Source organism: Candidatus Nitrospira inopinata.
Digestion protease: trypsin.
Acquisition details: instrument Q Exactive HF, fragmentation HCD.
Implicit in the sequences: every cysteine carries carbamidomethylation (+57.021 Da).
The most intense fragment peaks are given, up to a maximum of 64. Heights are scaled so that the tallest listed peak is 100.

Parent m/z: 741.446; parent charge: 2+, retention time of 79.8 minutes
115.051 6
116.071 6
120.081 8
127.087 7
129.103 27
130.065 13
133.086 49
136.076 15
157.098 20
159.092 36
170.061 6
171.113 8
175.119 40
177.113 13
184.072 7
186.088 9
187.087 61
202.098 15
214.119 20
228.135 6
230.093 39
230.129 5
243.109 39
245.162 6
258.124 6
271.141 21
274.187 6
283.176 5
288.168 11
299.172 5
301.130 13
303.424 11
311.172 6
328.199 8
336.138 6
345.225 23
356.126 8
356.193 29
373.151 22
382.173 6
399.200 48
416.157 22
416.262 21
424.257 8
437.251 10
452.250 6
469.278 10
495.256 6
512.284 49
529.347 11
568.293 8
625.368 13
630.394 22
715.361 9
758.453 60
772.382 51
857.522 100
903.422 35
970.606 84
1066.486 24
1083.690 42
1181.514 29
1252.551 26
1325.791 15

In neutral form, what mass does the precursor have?
Multiplying (m/z − 1.00728) by 2 gives a neutral mass of 1480.877 Da.

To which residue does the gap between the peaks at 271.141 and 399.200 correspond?
Taking the difference yields 128.059, in agreement with glutamine (Q), residue mass 128.059.

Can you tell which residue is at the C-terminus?
The residue is arginine (R).

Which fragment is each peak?
y(1)+ +R (175.119), y(3)+ +GL (345.225), y(4)+ +A (416.262), y(5)+ +I (529.347), y(6)+ +T (630.394), y(7)+ +Q (758.453), y(8)+ +V (857.522), y(9)+ +L (970.606), y(10)+ +L (1083.690), y(13)+ +GGQ (1325.791), b(1)+ +[Carbamyl]-L (157.098), b(2)+ +G (214.119), b(3)+ +G (271.141), b(4)+ +Q (399.200), b(5)+ +L (512.284), b(6)+ +L (625.368), y(3)-NH3+ (328.199), b(4)-NH3+ (382.173), b(5)-NH3+ (495.256), a(1)+ (129.103), internal GG (115.051), internal GL (171.113), internal GQ (186.088), internal VQ (228.135), internal GGQ (243.109), internal GQL (299.172), internal GGQL (356.193)

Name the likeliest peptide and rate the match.
[Carbamyl]-LGGQLLVQTIAGLR - 0.85

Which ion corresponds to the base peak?
Identity of m/z 857.522: y(8)+ - the last 8 residues (VQTIAGLR), charge 1+.

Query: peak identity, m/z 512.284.
The identity of the m/z 512.284 peak is b(5)+: the first 5 residues (LGGQL), charge 1+.

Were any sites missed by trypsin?
Zero missed sites.